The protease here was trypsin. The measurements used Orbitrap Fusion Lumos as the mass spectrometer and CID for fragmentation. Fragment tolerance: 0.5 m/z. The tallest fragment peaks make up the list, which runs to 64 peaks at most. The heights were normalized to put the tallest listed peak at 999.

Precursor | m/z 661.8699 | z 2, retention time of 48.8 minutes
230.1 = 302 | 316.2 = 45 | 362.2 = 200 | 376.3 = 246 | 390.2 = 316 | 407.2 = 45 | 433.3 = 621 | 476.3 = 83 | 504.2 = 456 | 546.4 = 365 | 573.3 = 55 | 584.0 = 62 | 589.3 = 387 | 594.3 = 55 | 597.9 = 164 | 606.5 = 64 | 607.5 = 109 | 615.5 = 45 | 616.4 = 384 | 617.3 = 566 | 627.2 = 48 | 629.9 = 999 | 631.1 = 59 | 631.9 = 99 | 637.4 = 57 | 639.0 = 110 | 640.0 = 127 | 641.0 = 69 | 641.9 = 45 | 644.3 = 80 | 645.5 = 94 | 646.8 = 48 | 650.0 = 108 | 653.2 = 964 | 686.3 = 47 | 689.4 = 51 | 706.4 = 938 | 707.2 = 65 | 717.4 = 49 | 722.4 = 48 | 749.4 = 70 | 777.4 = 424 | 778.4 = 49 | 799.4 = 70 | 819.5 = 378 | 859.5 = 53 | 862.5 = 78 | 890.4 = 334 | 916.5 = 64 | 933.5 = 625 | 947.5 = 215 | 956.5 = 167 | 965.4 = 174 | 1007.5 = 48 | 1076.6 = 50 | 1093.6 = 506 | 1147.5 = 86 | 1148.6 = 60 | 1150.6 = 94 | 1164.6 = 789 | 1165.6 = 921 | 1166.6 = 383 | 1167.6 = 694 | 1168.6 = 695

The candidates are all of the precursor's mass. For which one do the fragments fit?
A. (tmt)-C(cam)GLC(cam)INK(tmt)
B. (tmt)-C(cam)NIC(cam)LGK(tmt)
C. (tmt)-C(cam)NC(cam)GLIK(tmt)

Best fit: B

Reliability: high, 99%
Annotation:
m/z 376.3: y1 +K(tmt)
m/z 433.3: y2 +G
m/z 546.4: y3 +L
m/z 706.4: y4 +C(cam)
m/z 819.5: y5 +I
m/z 933.5: y6 +N
m/z 390.2: b1 +(tmt)-C(cam)
m/z 504.2: b2 +N
m/z 617.3: b3 +I
m/z 777.4: b4 +C(cam)
m/z 890.4: b5 +L
m/z 947.5: b6 +G
m/z 689.4: y4-NH3
m/z 916.5: y6-NH3
m/z 362.2: a1
m/z 476.3: a2
m/z 589.3: a3
m/z 749.4: a4
m/z 862.5: a5
m/z 653.2: p-H2O++
m/z 707.2: y4 isotope
m/z 778.4: b4 isotope